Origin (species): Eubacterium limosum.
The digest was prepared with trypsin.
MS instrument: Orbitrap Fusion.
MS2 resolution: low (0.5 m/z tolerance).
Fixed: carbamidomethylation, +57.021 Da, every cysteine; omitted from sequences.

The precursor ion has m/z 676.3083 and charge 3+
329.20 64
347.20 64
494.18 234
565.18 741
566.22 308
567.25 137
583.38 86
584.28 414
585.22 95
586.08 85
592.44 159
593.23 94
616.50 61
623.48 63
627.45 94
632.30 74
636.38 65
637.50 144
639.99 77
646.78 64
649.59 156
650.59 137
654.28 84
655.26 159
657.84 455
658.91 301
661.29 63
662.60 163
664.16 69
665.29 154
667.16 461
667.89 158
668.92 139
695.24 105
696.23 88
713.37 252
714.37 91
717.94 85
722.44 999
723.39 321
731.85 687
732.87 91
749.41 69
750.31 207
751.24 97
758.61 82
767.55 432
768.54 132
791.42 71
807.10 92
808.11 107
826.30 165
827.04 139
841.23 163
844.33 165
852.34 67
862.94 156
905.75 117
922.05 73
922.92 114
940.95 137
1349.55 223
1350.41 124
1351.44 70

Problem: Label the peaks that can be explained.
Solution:
ion	m/z
y3 +EAK	347.20
y4 +F	494.18
y5 +A	565.18
y7 +AI	749.41
y11(2+)	592.44
y12(2+) +M	657.84
y13(2+) +E	722.44
y17(2+)	922.05
b6	584.28
b8 +EM	844.33
b12(2+)	639.99
b13 +A	1349.55
b14(2+) +I	731.85
b15(2+) +A	767.55
b18(2+) +FEA	940.95
y3-H2O	329.20
y6-NH3	661.29
y11-H2O(2+)	583.38
b7-H2O	695.24
b8-H2O	826.30
b7 or y13-H2O(2+)	713.37
y5 isotope	566.22
b6 isotope	585.22
b13 isotope	1350.41

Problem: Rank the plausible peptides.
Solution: AINDGLEMGM(ox)DDAIAFEAK
Estimated confidence: very strong
Lower-ranked matches: none in contention

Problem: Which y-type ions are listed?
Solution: y3, y4, y5, y7, y11, y12, y13 and y17.

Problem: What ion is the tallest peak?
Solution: m/z 722.44 = y13(2+); the last 13 residues (EMGMDDAIAFEAK), charge 2+.